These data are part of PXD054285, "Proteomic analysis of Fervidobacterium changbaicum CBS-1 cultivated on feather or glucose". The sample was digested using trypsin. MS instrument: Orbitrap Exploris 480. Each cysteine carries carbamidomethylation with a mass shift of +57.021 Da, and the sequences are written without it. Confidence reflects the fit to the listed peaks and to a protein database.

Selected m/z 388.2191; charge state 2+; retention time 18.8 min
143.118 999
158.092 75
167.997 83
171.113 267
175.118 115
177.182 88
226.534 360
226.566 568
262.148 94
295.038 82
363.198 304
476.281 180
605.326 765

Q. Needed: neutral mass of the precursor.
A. It is 774.424 Da, since (m/z − 1.00728) × 2 gives that value.

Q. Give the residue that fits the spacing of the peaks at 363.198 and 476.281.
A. A gap of 113.083 fits leucine or isoleucine (L/I), residue mass 113.084.

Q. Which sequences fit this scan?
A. AVEITSR
Estimated probability: 0.99

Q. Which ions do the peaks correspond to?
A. a(2) 143.118, y(5) 605.326, y(3) 363.198, b(2) 171.113, y(4) 476.281, y(1) 175.118, y(2) 262.148, y(1)-17 158.092